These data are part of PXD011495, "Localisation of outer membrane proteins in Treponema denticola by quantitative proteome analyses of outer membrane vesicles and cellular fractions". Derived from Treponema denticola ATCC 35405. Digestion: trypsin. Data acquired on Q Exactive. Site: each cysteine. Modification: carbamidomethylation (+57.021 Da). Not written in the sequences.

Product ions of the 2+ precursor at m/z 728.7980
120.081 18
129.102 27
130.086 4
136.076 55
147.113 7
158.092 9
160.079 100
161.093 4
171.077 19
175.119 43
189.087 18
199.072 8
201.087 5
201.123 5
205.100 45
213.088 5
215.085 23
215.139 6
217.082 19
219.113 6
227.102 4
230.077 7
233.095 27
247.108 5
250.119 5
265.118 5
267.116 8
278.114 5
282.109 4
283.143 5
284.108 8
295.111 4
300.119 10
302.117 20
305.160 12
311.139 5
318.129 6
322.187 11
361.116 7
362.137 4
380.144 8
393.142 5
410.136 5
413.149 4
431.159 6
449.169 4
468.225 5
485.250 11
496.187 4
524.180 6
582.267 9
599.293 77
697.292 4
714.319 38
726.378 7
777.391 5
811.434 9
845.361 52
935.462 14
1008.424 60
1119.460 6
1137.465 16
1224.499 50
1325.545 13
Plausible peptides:
  MTSEYMDNYFR (very high, 99%)
Elemental formula: C63H89N15O21S2 | Calculated monoisotopic mass: 1455.5799 Da | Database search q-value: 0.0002 | Species: Treponema denticola | Measured neutral mass: 1455.581 Da
Peak labels: y4 = 599.293; y7 = 1008.424; immonium Y = 136.076; y6 = 845.361; y9 = 1224.499; a2 = 205.100; y1 = 175.119; y5 = 714.319; b2 = 233.095; b2-H2O = 215.085; b3-H2O = 302.117; SE internal = 217.082; TS-H2O internal = 171.077; immonium F = 120.081; TS internal = 189.087; y8 = 1137.465; y10 = 1325.545; y2-NH3 = 305.160; y3 = 485.250; y2 = 322.187; TSE-H2O internal = 300.119; y4-NH3 = 582.267; y1-NH3 = 158.092; SEY internal = 380.144; YM-CO internal = 267.116; SE-H2O internal = 199.072; MDN internal = 361.116; DN internal = 230.077; y8-H2O = 1119.460; b4-H2O = 431.159; TSE internal = 318.129; YMDN internal = 524.180; DNY internal = 393.142; NY-CO internal = 250.119; YF-CO internal = 283.143; YMD internal = 410.136; NY internal = 278.114; YF internal = 311.139; y3-NH3 = 468.225; y5-NH3 = 697.292; TS-CO internal = 161.093; SEY-H2O internal = 362.137; YM internal = 295.111; b4 = 449.169